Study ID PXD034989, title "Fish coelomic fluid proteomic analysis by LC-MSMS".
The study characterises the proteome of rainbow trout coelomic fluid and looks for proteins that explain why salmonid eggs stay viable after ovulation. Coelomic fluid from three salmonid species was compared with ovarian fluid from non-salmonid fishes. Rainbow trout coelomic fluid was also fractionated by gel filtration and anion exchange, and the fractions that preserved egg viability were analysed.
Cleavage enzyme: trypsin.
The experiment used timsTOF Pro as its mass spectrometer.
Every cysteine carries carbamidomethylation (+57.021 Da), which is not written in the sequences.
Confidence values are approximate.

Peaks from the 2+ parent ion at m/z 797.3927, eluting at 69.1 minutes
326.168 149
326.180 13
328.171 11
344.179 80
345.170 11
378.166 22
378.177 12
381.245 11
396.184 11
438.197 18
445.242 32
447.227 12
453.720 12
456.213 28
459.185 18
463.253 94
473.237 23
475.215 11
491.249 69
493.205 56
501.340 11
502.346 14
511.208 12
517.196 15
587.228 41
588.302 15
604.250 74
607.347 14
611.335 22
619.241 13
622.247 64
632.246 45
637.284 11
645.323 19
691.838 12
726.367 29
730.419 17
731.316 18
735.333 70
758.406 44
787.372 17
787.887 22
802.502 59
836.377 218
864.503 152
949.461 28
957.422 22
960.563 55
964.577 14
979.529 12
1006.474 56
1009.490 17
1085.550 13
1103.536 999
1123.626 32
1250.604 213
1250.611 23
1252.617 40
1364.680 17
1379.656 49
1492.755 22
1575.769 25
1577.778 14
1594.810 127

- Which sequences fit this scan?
  LTEFPGITLEDCAK (prob. 99%)

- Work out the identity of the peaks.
  378.177 -> y3; 493.205 -> y4; 622.247 -> y5; 735.333 -> y6; 836.377 -> y7; 949.461 -> y8; 1006.474 -> y9; 1103.536 -> y10; 1250.611 -> y11; 1379.656 -> y12; 344.179 -> b3; 491.249 -> b4; 588.302 -> b5; 645.323 -> b6; 758.406 -> b7; 326.168 -> b3-H2O; 473.237 -> b4-H2O; 463.253 -> a4; 378.166 -> internal-TEF; 475.215 -> internal-TEFP; 611.335 -> internal-PGITLE

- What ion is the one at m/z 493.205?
  The ion observed at m/z 493.205 is y4. It represents the last 4 residues (DCAK), charge 1+.

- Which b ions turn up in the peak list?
  b3, b4, b5, b6 and b7.

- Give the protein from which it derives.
  Hepatocyte growth factor-like protein (mst1, A0A6P6PN83, Carassius auratus), residues 45 to 58 (shared; other genes: 19).